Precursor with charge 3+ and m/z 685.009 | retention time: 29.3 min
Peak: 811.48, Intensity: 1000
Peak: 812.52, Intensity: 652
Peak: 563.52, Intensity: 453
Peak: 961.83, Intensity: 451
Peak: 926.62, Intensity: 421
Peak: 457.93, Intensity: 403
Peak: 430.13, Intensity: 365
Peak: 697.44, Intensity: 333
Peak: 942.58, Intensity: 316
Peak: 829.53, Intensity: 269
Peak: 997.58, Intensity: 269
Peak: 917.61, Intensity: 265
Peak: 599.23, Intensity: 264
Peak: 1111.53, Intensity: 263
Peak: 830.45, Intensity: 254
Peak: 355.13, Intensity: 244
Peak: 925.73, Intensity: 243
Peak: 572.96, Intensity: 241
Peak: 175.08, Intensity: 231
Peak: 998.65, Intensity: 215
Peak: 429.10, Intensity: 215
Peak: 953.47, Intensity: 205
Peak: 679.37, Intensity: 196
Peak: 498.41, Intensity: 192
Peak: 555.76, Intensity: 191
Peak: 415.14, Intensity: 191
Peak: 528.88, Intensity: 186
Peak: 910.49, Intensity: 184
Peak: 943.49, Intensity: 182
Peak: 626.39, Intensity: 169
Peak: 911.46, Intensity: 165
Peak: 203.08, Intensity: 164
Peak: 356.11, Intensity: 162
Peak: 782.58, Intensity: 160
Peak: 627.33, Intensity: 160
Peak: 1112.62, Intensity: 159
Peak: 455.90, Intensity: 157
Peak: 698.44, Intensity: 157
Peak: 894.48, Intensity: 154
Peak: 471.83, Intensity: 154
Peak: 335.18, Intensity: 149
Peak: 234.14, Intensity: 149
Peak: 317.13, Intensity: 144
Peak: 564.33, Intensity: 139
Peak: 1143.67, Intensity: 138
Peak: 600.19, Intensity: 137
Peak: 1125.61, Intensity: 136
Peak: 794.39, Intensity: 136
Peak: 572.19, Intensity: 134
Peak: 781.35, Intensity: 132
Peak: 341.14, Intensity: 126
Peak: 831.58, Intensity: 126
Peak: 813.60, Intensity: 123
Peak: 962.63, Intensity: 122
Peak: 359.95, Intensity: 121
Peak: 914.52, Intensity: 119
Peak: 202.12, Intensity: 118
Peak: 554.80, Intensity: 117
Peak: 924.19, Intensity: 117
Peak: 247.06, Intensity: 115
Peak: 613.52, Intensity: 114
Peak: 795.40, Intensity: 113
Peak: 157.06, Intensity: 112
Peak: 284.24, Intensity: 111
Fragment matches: {"y2 +SK": 234.14, "y3 +T": 335.18, "y4 +Y": 498.41, "y5 +Q": 626.39, "y6 +A": 697.44, "y7 +N": 811.48, "y8^2 +V": 455.90, "y9 +S": 997.58, "y10 +N": 1111.53, "y17^2": 961.83, "b2 +MA": 203.08, "b3 +N": 317.13, "b7": 829.53, "b8 +I": 942.58, "b8^2": 471.83, "b9^2 +N": 528.88, "b10 +S": 1143.67, "b10-H2O": 1125.61, "b10-H2O^2": 563.52, "a2": 175.08, "y8 or b16^2": 910.49, "b8 M+1": 943.49, "y9 M+1": 998.65, "y10 M+1": 1112.62}
Best hit: MANLRENINSVNAQYTSK
Estimated confidence: almost certain
Elemental formula: C85H141N27O30S; Calculated monoisotopic mass: 2052.0058 Da; Intensity explained: 44%; Bond coverage: 13 of 17; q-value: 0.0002; Protein: Phage shock protein A, PspA (Ccel_0025, B8I3T6); Order not shown by the fragments: L4-N7, S17-K18

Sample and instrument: Conditions of this sample: organism: Ruminiclostridium cellulolyticum + Desulfovibrio vulgaris + Methanospirillum hungatei + Methanosaeta concilii; strain: H10 + Hildenborough + JF-1 + GP6; material: cells (quad-culture cell pellet); medium: modified VM medium with 10 g/L cellulose. Protein cleavage by trypsin. Fragmentation by HCD; spectra measured on LTQ Orbitrap Elite. Low-resolution MS/MS; allow 0.5 m/z on fragment masses.